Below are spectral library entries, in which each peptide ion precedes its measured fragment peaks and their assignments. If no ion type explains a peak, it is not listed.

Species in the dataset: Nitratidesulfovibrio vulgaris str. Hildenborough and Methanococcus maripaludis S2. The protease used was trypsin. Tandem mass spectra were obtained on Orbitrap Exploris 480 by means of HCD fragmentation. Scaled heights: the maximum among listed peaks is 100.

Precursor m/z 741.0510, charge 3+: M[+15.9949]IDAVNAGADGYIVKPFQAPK
mz=233.133 height=100 ann=a2
mz=129.103 height=91 ann=y1-18
mz=687.384 height=57 ann=y6
mz=244.166 height=37 ann=y2
mz=376.154 height=30 ann=b3
mz=261.128 height=29 ann=b2
mz=746.408 height=25 ann=y14(2+) iso1
mz=838.446 height=23 ann=y16(2+)
mz=447.193 height=23 ann=b4
mz=914.549 height=22 ann=y8
mz=147.113 height=22 ann=y1
mz=815.486 height=21 ann=y7
mz=888.482 height=20 ann=y17(2+) iso1
mz=136.076 height=19 ann=immonium Y
mz=781.925 height=19 ann=y15(2+) iso1
mz=1028.641 height=17 ann=y9 iso1
mz=120.081 height=16 ann=immonium F
mz=745.906 height=16 ann=y14(2+)
mz=737.392 height=15 ann=y14-17(2+)
mz=1027.631 height=14 ann=y9
mz=781.420 height=13 ann=y15(2+)
mz=981.011 height=12 ann=y19(2+)
mz=624.866 height=11 ann=y11(2+) iso1
mz=887.982 height=11 ann=y17(2+)
mz=383.195 height=11 ann=b4-64
mz=624.366 height=10 ann=y11(2+)
Match probability: 99%

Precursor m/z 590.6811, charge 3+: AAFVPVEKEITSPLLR
mz=691.409 height=100 ann=y12(2+)
mz=120.081 height=71 ann=immonium F
mz=290.151 height=45 ann=b3
mz=686.422 height=34 ann=y6
mz=928.551 height=28 ann=y8
mz=799.508 height=21 ann=y7
mz=219.150 height=18 ann=int(FV-28)
mz=585.375 height=17 ann=y5
mz=498.342 height=17 ann=y4
mz=115.087 height=16 ann=a2
mz=1185.689 height=15 ann=y10
mz=326.172 height=15 ann=int(PVE)
mz=169.134 height=14 ann=int(VP-28)
mz=197.129 height=14 ann=int(VP)
mz=1056.641 height=14 ann=y9
mz=143.082 height=13 ann=b2
mz=740.944 height=12 ann=y13(2+)
mz=240.135 height=12 ann=int(EK-18)
mz=583.310 height=11 ann=int(PVEKE)
mz=454.269 height=10 ann=int(PVEK)
mz=593.348 height=10 ann=y10(2+)
mz=361.225 height=9 ann=a4
mz=175.120 height=7 ann=y1
mz=584.329 height=6 ann=b11-18(2+)
mz=814.475 height=6 ann=y14(2+)
mz=696.394 height=6 ann=int(PVEKEI)
mz=682.400 height=6 ann=y12-18(2+)
mz=528.824 height=6 ann=y9(2+)
mz=389.220 height=5 ann=b4
mz=249.675 height=5 ann=y4(2+)
mz=642.882 height=5 ann=y11(2+)
mz=971.522 height=4 ann=b9
mz=247.146 height=4 ann=int(FV)
mz=219.114 height=4 ann=int(AF)
mz=258.146 height=3 ann=int(EK)
mz=1284.769 height=3 ann=y11
mz=191.119 height=2 ann=int(AF-28)
mz=401.288 height=2 ann=y3
mz=288.206 height=2 ann=y2
mz=318.180 height=2 ann=int(AFV)
mz=387.191 height=2 ann=int(EKE)
mz=334.706 height=2 ann=y6-18(2+)
mz=102.055 height=2 ann=immonium E
mz=344.200 height=1 ann=int(FVP)
mz=481.312 height=1 ann=y4-17
mz=425.240 height=1 ann=int(VPVE)
mz=1167.683 height=1 ann=y10-18
mz=910.536 height=1 ann=y8-18
mz=634.374 height=1 ann=y11-17(2+)
mz=293.192 height=1 ann=y5(2+)
mz=486.262 height=1 ann=int(VEKE)
mz=298.178 height=1 ann=int(SPL)
mz=399.225 height=1 ann=int(ITSP)
Match probability: 99%